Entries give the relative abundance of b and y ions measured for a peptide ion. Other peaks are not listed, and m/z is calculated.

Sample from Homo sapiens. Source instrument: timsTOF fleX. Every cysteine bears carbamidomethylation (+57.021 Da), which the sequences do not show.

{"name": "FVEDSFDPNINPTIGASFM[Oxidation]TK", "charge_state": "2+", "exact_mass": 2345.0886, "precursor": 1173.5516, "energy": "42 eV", "mass": [1278.564, 1182.582, 1164.521, 1068.539, 1051.437, 870.439, 840.341, 757.355, 725.314, 629.296, 578.246, 491.214], "h": [661, 544, 214, 706, 80, 375, 420, 625, 491, 1000, 652, 464], "assignment": ["b11", "y11", "b10", "y10", "b9", "y8", "b7", "y7", "b6", "y5", "b5", "b4"]}

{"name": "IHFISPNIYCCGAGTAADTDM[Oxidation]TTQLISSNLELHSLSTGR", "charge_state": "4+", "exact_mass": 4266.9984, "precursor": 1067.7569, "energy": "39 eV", "mass": [1432.191, 1400.713, 1368.161, 1339.651, 1289.127, 1253.608, 1245.609, 1218.090, 1160.576, 1110.052, 1085.578, 1082.975, 1052.539, 999.522, 979.021, 974.938, 922.515, 917.424, 881.906, 877.973, 870.479, 846.387, 809.430, 795.863, 767.352, 757.395, 695.388, 620.336, 598.335, 543.293, 533.304, 511.303, 420.220, 333.188], "h": [383, 93, 467, 383, 402, 215, 84, 514, 365, 682, 224, 458, 1000, 262, 393, 421, 448, 383, 673, 598, 234, 636, 299, 561, 738, 421, 402, 112, 336, 84, 206, 206, 495, 495], "assignment": ["y28++", "y13", "y26++", "y25++", "y24++", "y23++", "b10", "y22++", "y21++", "y20++", "b9", "b20++", "y19++", "y9", "y18++", "b18++", "b8", "b17++", "b16++", "y16++", "y8", "b15++", "b7", "b14++", "b13++", "y7", "b6", "y6", "b5", "b9++", "y5", "b4", "y4", "y3"]}

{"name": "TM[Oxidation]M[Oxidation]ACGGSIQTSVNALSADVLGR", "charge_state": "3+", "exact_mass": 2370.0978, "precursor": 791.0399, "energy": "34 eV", "mass": [1302.701, 1257.491, 1170.459, 1114.621, 1069.411, 1015.553, 941.353, 901.510, 830.473, 828.268, 717.389, 684.215, 651.854, 630.357, 559.320], "h": [72, 281, 386, 242, 59, 320, 392, 248, 216, 274, 1000, 359, 588, 673, 418], "assignment": ["y13", "b12", "b11", "y11", "b10", "y10", "b9", "y9", "y8", "b8", "y7", "b6", "y13++", "y6", "y5"]}

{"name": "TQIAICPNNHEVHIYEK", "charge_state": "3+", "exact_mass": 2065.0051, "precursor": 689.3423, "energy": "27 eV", "mass": [918.957, 862.415, 826.896, 770.354, 690.339, 689.362, 689.333, 414.235, 343.198], "h": [456, 807, 1000, 360, 588, 833, 675, 562, 430], "assignment": ["y15++", "y14++", "y13++", "y12++", "y11++", "y5", "b12++", "b4", "b3"]}

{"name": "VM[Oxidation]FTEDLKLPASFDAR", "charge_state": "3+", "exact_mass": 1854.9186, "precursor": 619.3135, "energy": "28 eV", "mass": [1232.663, 1093.560, 1004.552, 980.476, 878.932, 876.457, 852.381, 805.892, 805.415, 763.373, 739.297, 731.880, 681.357, 674.844, 666.321, 595.283, 559.322, 547.284, 502.780, 438.732, 394.180, 382.190, 246.156], "h": [118, 42, 90, 260, 239, 152, 214, 90, 1000, 318, 156, 242, 260, 131, 204, 263, 187, 277, 353, 249, 228, 197, 360], "assignment": ["y11", "b9", "y9", "b8", "y15++", "y8", "b7", "b14++", "y14++", "y7", "b6", "y13++", "y12++", "b12++", "y6", "y5", "y10++", "b9++", "y9++", "y8++", "b3", "y7++", "y2"]}

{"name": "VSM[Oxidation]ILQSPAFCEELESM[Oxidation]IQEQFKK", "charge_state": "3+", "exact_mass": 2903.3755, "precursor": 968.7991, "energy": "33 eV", "mass": [1286.127, 1229.585, 1173.043, 1109.014, 1065.498, 775.402, 688.370, 679.377, 560.311, 447.227, 334.143], "h": [817, 803, 1000, 817, 620, 591, 479, 338, 718, 507, 817], "assignment": ["y21++", "y20++", "y19++", "y18++", "y17++", "b7", "b6", "y5", "b5", "b4", "b3"]}

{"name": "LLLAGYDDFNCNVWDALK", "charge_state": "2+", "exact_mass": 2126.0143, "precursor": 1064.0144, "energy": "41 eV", "mass": [1496.647, 1381.620, 1282.577, 1266.594, 1122.547, 1119.525, 1008.504, 1005.482, 861.435, 845.452, 746.408, 731.409, 632.340, 631.381, 468.318, 446.261, 411.297, 340.259, 331.234, 260.197], "h": [187, 458, 318, 467, 206, 561, 346, 411, 84, 617, 243, 224, 860, 682, 402, 710, 1000, 402, 187, 467], "assignment": ["y12", "y11", "b11", "y10", "b10", "y9", "b9", "y8", "b8", "y7", "b7", "y6", "y5", "b6", "b5", "y4", "b4", "b3", "y3", "y2"]}

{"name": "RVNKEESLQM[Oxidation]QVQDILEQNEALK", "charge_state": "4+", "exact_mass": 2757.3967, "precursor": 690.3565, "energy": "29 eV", "mass": [1231.610, 1214.592, 1172.616, 1029.020, 964.499, 944.505, 907.957, 851.415, 831.421, 793.901, 729.872, 702.378, 680.338, 627.357, 616.309, 574.320, 542.791, 472.756, 460.277], "h": [206, 532, 405, 468, 540, 437, 397, 722, 571, 571, 1000, 357, 437, 182, 659, 214, 611, 349, 294], "assignment": ["b10", "b20++", "y10", "b17++", "b16++", "y8", "b15++", "b14++", "y7", "b13++", "b12++", "y6", "b11++", "b5", "b10++", "y5", "b9++", "y8++", "y4"]}

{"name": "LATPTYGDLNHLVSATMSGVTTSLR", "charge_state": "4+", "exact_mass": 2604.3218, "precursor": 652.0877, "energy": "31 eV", "mass": [1061.533, 1052.541, 951.493, 837.436, 820.452, 733.420, 698.367, 676.399, 577.330, 476.283, 476.250, 375.235], "h": [545, 107, 264, 595, 504, 223, 727, 661, 488, 479, 1000, 727], "assignment": ["y20++", "y10", "y9", "y16++", "y8", "y7", "b13++", "y6", "y5", "y4", "y9++", "y3"]}

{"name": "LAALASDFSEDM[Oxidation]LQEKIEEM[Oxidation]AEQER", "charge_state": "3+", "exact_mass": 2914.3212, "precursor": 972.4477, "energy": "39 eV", "mass": [1366.107, 1330.589, 1274.047, 1238.528, 1195.012, 1150.505, 1137.499, 1063.964, 1037.420, 1005.489, 955.927, 824.896, 789.414, 779.335, 704.325, 642.346, 639.803, 632.300, 561.263, 527.319, 519.214, 440.287, 369.250, 256.166], "h": [792, 896, 635, 1000, 365, 250, 500, 490, 594, 448, 240, 552, 115, 479, 375, 583, 885, 417, 240, 802, 823, 667, 490, 781], "assignment": ["y23++", "y22++", "y21++", "y20++", "y19++", "y9", "y18++", "y17++", "y8", "b10", "y15++", "y13++", "b8", "y6", "y11++", "b7", "y10++", "y5", "y4", "b6", "y8++", "b5", "b4", "b3"]}

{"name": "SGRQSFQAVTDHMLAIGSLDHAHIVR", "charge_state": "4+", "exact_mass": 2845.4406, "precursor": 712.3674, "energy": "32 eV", "mass": [1209.621, 1047.569, 1028.542, 1000.505, 993.023, 943.963, 943.489, 900.447, 847.453, 791.379, 663.321, 524.330, 429.220, 396.193], "h": [318, 494, 1000, 118, 659, 941, 706, 882, 635, 482, 670, 153, 541, 224], "assignment": ["y22++", "y9", "y19++", "b19++", "y18++", "b18++", "y17++", "b17++", "y7", "b7", "b6", "y4", "b4", "b7++"]}